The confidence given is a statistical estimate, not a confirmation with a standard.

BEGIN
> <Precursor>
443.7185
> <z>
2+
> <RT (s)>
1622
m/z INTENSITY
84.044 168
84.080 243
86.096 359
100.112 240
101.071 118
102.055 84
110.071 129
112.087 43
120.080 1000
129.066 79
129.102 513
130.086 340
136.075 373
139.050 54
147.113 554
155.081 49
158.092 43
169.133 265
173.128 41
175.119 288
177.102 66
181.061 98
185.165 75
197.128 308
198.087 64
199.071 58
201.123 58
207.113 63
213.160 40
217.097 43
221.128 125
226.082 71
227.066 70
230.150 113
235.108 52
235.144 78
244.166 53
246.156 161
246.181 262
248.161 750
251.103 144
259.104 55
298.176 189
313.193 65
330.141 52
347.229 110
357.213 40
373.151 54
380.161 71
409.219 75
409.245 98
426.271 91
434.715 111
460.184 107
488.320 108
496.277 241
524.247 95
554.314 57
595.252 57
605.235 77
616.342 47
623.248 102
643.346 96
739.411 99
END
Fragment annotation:
mz,ion
84.044,Imm-Q-NH3
84.080,Imm-K-NH3
101.071,a1
120.080,Imm-F
129.102,y1-H2O
130.086,y1-NH3
136.075,Imm-Y
147.113,y1
226.082,b2-H2O
227.066,b2-NH3
246.181,y2
373.151,b3-H2O
409.245,y3
434.715,precursor-H2O++
460.184,b4-H2O
496.277,y4
623.248,b5-H2O
643.346,y5
Putative peptide: QDFSYVK - very high
Modified residues: none; Precursor mass error: -0.9 ppm; Matched intensity: 46%; Backbone bonds with an ion: 5 of 6; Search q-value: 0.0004; Stretches of unproven order: Q1-D2

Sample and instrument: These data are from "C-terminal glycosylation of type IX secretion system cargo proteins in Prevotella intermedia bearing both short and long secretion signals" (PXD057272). The origin of the sample is Prevotella intermedia ATCC 25611 = DSM 20706. Proteins were digested with trypsin. Spectrometer: Orbitrap Fusion Lumos.